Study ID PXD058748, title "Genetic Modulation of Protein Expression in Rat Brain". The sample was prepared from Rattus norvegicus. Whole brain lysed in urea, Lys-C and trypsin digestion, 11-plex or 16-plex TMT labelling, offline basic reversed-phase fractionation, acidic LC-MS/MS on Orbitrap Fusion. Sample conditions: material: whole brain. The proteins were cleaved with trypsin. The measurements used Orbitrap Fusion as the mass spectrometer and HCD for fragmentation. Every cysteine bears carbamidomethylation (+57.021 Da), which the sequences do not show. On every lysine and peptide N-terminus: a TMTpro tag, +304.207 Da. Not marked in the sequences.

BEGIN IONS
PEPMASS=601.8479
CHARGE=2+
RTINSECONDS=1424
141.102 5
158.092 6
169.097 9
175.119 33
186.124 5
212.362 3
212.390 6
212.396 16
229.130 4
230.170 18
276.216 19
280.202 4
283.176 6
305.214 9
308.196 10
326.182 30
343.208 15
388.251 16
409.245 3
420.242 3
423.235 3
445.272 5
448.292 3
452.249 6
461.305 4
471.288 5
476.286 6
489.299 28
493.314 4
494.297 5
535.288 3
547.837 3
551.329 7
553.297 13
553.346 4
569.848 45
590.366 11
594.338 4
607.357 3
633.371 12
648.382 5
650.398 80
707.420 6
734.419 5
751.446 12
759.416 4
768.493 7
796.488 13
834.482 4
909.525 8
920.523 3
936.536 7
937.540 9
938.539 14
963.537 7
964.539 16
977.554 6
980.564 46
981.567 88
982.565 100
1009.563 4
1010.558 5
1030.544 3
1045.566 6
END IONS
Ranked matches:
  M(+15.99)TPPLPAR | 99%
PTMs: oxidation on M1 | Formula: C47[13C]7H92N12[15N]2O14S | Precursor mass error: -0.1 ppm | Bond coverage: 5 of 7 | Protein's organism: Rattus norvegicus | Precursor neutral mass: 1201.681 Da | Residues the ladder does not order: P4-L5, P6-A7
Ions assigned:
m/z 650.398: y6
m/z 569.848: parent-CH4SO 2+
m/z 175.119: y1
m/z 326.182: y3-NH3
m/z 489.299: b2-CH4SO
m/z 343.208: y3
m/z 796.488: b5-CH4SO
m/z 553.297: b2
m/z 751.446: y7
m/z 633.371: y6-NH3
m/z 308.196: int(PPL)
m/z 305.214: whole tag
m/z 452.249: b1
m/z 158.092: y1-NH3
m/z 476.286: int(PPLPA)
m/z 734.419: y7-NH3
m/z 1010.558: b7-H2O
m/z 553.346: y5
m/z 229.130: y2-NH3
m/z 409.245: int(TPPL)
m/z 535.288: b2-H2O